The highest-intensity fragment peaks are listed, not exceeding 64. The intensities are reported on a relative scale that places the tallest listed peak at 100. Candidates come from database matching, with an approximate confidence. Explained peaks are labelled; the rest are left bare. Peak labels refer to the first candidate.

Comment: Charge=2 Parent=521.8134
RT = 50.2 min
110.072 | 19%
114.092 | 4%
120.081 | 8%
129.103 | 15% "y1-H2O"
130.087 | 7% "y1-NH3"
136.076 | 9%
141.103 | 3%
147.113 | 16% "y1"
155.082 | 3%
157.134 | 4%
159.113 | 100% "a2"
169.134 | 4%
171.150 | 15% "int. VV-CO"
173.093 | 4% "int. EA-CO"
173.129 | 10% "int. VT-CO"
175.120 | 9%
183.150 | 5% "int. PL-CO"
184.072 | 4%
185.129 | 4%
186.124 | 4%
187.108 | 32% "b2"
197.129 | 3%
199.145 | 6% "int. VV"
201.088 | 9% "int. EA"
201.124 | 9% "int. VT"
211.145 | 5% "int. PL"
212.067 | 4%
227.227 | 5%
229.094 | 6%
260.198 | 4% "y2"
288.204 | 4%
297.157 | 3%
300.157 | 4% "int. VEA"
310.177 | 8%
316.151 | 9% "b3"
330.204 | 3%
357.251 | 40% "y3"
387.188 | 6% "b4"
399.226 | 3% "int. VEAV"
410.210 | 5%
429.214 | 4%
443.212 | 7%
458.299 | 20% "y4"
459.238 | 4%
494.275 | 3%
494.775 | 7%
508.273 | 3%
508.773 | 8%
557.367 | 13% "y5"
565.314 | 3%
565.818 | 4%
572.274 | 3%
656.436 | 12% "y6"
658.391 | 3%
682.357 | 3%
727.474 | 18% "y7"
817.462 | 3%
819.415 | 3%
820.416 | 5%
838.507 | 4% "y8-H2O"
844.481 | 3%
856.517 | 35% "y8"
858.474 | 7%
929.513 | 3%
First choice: SVEAVVTPLK
Confidence: 0.99
Mass error: +5.0 ppm | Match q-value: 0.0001 | Source protein: Anillin, actin binding protein 2 isoform X1 (anln2, A0AC58HTJ6) | Protein positions: 467-476 | Neutral mass: 1041.612 Da

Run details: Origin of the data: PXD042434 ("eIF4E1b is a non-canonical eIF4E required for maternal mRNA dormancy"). Organism(s): Danio rerio. Anti-GFP agarose immunoprecipitation from oocyte or embryo lysates, on-bead tryptic digestion; nanoLC (PepMap C18, 120 min gradient) on Orbitrap Exploris 480 or Orbitrap Eclipse with FAIMS, data-dependent acquisition. Protease: trypsin. Tandem mass spectra were obtained by HCD.